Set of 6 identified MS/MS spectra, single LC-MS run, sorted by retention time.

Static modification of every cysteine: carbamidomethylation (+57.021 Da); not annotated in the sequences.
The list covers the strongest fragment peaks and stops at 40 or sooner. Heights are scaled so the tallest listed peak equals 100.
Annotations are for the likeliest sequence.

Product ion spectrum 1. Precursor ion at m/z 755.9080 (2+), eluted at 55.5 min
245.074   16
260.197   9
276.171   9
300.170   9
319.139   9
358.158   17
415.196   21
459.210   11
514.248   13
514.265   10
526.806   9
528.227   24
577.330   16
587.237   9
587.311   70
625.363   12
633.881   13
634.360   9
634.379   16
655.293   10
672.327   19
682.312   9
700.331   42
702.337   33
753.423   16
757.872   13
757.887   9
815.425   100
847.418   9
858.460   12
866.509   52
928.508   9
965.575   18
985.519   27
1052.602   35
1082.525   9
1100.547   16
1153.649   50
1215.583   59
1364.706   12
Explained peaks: 245.074 b2, 260.197 y2, 358.158 b3, 459.210 b4, 526.806 y9²⁺, 528.227 b5-H2O, 577.330 y10²⁺, 625.363 y5, 633.881 y11²⁺, 634.379 y11²⁺ M+1, 753.423 y6, 866.509 y7, 965.575 y8, 1052.602 y9, 1153.649 y10, 1364.706 b12
ID: DEITSVLQDHLIK, very strong
Protein: E3 ubiquitin-protein ligase listerin (LTN1, O94822)

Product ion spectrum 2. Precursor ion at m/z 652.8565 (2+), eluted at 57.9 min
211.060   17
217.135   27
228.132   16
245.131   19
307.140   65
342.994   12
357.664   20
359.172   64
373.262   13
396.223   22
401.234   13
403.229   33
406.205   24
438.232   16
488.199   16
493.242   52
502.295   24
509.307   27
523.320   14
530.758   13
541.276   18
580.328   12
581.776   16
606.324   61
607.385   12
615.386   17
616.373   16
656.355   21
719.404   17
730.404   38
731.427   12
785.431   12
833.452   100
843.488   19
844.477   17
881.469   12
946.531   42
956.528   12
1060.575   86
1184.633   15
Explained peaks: 217.135 a2, 228.132 int. IN, 245.131 b2, 307.140 y2, 359.172 b3, 406.205 y3, 493.242 y4, 606.324 y5, 719.404 y6, 833.452 y7, 881.469 b8-H2O, 946.531 y8, 1060.575 y9
ID: MININILSVCK, very strong
Protein: Very-long-chain 3-oxoacyl-CoA reductase (HSD17B12, Q53GQ0)

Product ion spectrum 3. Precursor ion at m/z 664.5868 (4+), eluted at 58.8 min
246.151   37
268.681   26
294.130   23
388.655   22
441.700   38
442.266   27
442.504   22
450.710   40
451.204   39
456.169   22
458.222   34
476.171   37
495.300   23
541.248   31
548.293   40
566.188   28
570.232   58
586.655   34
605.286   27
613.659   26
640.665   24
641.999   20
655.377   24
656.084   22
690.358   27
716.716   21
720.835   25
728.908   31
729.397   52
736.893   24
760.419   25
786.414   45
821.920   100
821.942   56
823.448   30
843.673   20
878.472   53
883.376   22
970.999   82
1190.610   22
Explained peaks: 246.151 y2, 456.169 b4-H2O, 548.293 y15³⁺, 570.232 b5-NH3, 655.377 y6-H2O, 690.358 y19³⁺, 728.908 y13²⁺, 786.414 y14²⁺, 821.920 y15²⁺, 878.472 y16²⁺, 883.376 b8-NH3, 970.999 y18²⁺
ID: QCANLQNAIADAEQRGELALKDAR, strong
Protein: Keratin, type II cytoskeletal 5 (KRT5, P13647)

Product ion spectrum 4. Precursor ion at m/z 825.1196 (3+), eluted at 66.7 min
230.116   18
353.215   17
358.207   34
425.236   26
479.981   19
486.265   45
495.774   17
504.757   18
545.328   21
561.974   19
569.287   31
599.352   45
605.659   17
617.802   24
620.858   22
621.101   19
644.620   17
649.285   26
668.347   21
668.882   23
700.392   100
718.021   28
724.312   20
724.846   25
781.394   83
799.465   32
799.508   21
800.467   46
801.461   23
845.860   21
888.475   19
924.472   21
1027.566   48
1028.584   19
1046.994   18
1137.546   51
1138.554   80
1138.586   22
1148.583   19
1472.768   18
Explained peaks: 358.207 b3, 425.236 int. VEPV, 486.265 y4, 504.757 b9²⁺, 569.287 b10²⁺, 599.352 y5, 617.802 b11²⁺, 649.285 int. PHEVAD, 668.882 y12²⁺, 700.392 y6, 781.394 b14²⁺, 799.465 y7, 1027.566 y9, 1137.546 b10
ID: LFPHEVADVEPVLDLVTIQNPK, strong
Protein: Tubulin-specific chaperone D (TBCD, Q9BTW9)

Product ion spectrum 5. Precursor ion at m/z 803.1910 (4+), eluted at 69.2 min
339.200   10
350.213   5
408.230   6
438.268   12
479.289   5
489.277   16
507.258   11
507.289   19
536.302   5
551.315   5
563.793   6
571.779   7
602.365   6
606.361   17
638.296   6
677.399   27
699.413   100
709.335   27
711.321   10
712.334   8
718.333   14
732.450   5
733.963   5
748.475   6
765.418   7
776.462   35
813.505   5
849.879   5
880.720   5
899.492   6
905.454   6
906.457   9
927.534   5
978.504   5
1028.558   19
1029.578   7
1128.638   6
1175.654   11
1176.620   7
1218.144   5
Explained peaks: 339.200 b4, 350.213 y6²⁺, 438.268 int. PAAVV, 489.277 y4, 507.258 int. PPTGPG, 507.289 b6, 551.315 int. PVPTGV, 602.365 y5, 677.399 b8, 699.413 y6, 748.475 a9, 765.418 y14²⁺, 776.462 b9, 927.534 y8, 1028.558 y9, 1128.638 b13, 1175.654 y10
ID: VAPAPAAVVPPTGPGMAPVPTGVFTDIPISNIR, strong
Protein: Dihydrolipoyllysine-residue acetyltransferase component of pyruvate dehydrogenase complex, mitochondrial (DLAT, P10515)

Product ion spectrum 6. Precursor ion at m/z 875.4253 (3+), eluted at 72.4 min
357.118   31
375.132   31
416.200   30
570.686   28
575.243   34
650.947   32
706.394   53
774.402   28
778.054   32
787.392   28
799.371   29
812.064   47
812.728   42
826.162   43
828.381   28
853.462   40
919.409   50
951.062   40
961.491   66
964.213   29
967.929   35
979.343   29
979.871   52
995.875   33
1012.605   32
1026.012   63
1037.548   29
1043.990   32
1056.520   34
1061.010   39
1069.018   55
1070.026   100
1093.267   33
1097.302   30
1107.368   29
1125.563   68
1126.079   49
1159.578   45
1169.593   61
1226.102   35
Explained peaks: 357.118 b3-H2O, 375.132 b3, 575.243 b5, 706.394 y5, 853.462 y6, 1069.018 y17²⁺, 1125.563 y18²⁺, 1226.102 y20²⁺
ID: [+42.0106]-MNSLSEANTKFMFDLFQQFRK, strong

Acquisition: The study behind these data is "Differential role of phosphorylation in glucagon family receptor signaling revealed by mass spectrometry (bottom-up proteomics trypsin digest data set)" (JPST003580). This one is from Homo sapiens. Sample conditions: strain: FreeStyle 293-F; material: cells; treatment: vehicle (DMSO); time: 10 min. Proteolysis: trypsin.